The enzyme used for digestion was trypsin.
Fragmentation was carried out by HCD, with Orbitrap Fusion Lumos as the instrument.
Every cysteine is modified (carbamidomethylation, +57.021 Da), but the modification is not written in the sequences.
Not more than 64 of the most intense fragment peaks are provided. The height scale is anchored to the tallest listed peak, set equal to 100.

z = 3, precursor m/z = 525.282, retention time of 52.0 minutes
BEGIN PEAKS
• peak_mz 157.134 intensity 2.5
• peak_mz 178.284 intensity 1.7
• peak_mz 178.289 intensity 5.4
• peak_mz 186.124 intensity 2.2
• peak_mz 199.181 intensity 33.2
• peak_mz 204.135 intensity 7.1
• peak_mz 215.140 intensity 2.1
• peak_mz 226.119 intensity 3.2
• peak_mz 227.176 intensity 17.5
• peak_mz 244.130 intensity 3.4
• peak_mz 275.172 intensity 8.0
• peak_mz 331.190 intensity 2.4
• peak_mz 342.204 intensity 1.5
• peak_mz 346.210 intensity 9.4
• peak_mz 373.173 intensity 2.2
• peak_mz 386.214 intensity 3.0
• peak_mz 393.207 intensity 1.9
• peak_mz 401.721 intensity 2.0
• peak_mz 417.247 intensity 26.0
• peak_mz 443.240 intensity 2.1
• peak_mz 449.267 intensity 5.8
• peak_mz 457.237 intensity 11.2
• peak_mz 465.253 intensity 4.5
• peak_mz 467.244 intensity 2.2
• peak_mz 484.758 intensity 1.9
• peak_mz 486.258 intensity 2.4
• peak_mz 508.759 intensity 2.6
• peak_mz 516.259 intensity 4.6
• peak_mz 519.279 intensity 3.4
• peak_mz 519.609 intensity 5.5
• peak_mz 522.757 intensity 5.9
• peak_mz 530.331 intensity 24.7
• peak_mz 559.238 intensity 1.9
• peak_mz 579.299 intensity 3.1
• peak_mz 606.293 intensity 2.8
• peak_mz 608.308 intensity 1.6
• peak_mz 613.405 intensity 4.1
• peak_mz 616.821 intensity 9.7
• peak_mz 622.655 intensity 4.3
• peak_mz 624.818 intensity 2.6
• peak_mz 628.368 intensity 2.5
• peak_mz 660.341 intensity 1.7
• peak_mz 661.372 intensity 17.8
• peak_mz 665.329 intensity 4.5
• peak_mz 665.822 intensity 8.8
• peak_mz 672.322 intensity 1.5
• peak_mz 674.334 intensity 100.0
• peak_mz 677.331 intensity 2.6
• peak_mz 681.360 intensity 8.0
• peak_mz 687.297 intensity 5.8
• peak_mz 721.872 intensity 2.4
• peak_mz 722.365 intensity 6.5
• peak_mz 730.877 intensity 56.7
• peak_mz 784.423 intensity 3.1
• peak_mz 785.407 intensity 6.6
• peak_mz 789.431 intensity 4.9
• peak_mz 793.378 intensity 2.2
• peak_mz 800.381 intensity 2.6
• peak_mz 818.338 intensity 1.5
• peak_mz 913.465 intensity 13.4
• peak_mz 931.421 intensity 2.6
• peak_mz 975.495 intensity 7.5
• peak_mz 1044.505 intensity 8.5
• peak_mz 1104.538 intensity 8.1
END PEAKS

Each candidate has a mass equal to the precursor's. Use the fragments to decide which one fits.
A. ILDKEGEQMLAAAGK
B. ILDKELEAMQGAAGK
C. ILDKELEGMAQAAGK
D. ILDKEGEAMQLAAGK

The peptide is ILDKEGEQMLAAAGK (A). Ion matches (b and y): 22 for A, 10 for B, 10 for C and 13 for D.

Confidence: secure
Peak labels: [(674.334, "y13²⁺"), (730.877, "y14²⁺"), (199.181, "a2"), (417.247, "y5"), (530.331, "y6"), (661.372, "y7"), (227.176, "b2"), (913.465, "b8"), (457.237, "b8²⁺"), (616.821, "y12²⁺"), (346.210, "y4"), (665.822, "y13-NH3²⁺"), (1044.505, "b9"), (1104.538, "y11"), (275.172, "y3"), (975.495, "y10"), (204.135, "y2"), (785.407, "b7"), (722.365, "y14-NH3²⁺"), (522.757, "b9²⁺"), (519.609, "precursor-NH3³⁺"), (789.431, "y8"), (665.329, "y13-H2O²⁺"), (244.130, "internal DK"), (519.279, "precursor-H2O³⁺"), (579.299, "b10²⁺"), (331.190, "y7²⁺"), (721.872, "y14-H2O²⁺"), (486.258, "internal LDKE"), (373.173, "internal DKE"), (186.124, "y2-H2O"), (393.207, "b7²⁺"), (608.308, "y12-NH3²⁺"), (342.204, "b3")]